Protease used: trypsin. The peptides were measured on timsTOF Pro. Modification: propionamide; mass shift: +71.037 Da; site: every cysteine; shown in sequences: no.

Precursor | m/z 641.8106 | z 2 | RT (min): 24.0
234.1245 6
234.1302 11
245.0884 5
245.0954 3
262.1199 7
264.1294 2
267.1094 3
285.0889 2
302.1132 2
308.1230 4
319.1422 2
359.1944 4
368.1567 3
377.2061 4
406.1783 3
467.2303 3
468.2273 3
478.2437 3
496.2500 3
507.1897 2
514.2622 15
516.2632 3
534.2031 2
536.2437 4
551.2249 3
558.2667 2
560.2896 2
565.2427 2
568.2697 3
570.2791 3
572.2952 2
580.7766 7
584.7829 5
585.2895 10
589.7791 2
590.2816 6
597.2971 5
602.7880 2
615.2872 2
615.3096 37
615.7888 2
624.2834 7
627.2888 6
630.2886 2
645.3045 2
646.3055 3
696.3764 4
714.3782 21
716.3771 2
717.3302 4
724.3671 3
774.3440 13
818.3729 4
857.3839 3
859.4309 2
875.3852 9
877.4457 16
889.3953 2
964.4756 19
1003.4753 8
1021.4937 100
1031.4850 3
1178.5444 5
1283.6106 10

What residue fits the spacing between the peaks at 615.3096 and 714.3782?
The residue matching the gap of 99.0686 is valine (V), residue mass 99.0684.

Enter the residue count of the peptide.
Number of residues: 11.

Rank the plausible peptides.
NFGSYVTHETK
ID confidence: 99%

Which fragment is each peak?
y(9)+: 1021.49
y(5)+: 615.31
y(6)+: 714.38
y(8)+: 964.48
y(7)+: 877.45
y(4)+: 514.26
y(9)-H2O+: 1003.48
b(2)+: 262.12
a(2)+: 234.12
y(10)++: 584.78
y(5)-H2O+: 597.30
y(3)-H2O+: 359.19
y(3)+: 377.21
int GSY: 308.12
y(6)-H2O+: 696.38
y(4)-H2O+: 496.25
b(4)+: 406.18
int THE: 368.16
b(2)-NH3+: 245.10
int HE: 267.11
b(5)-H2O+: 551.22
b(3)+: 319.14
b(8)-NH3+: 889.40
b(3)-NH3+: 302.11
y(7)-H2O+: 859.43

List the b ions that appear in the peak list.
b2, b3 and b4.

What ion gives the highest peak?
m/z 1021.4937 is assigned as y(9)+, that is, the last 9 residues (GSYVTHETK), charge 1+.

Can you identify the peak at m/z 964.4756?
m/z 964.4756 represents y(8)+, namely the last 8 residues (SYVTHETK), charge 1+.

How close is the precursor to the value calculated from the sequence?
Calculated m/z: 641.8068; error: +6.0 ppm.